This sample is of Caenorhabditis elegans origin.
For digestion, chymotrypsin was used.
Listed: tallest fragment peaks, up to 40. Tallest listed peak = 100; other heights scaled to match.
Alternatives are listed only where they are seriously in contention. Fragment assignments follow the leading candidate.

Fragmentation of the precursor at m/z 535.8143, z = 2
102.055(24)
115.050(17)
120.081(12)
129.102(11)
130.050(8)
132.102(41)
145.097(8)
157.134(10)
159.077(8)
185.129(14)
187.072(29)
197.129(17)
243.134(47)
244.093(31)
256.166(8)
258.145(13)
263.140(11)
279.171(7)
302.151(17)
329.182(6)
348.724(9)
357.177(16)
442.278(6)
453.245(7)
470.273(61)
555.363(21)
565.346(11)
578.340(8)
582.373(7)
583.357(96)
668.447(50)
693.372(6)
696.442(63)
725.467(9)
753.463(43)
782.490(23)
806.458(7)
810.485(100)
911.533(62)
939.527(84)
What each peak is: {"132.102": "y1 +L", "470.273": "b4", "583.357": "b5 +I", "696.442": "b6 +L", "348.724": "b6^2", "753.463": "b7 +G", "810.485": "b8 +G", "939.527": "b9 +E", "243.134": "y2-18", "357.177": "y4-18", "453.245": "b4-17", "565.346": "b5-18", "442.278": "a4", "555.363": "a5", "668.447": "a6", "725.467": "a7", "782.490": "a8", "911.533": "a9", "115.050": "internal-GG", "157.134": "internal-AI-28", "159.077": "internal-GE-28", "185.129": "internal-AI", "187.072": "internal-GE", "244.093": "internal-GGE", "102.055": "imm E"}
ID: RAIEILGGEL
Estimated confidence: 0.99
Other contenders: n/a
Monoisotopic mass: 1069.6132 Da | Bond coverage: 6 of 9 | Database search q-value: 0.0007 | From protein: Probable fumarate hydratase, mitochondrial (fum-1, O17214) | Taxon: Caenorhabditis elegans | Measured neutral mass: 1069.614 Da | Order not fixed by the main ion series: R1-E4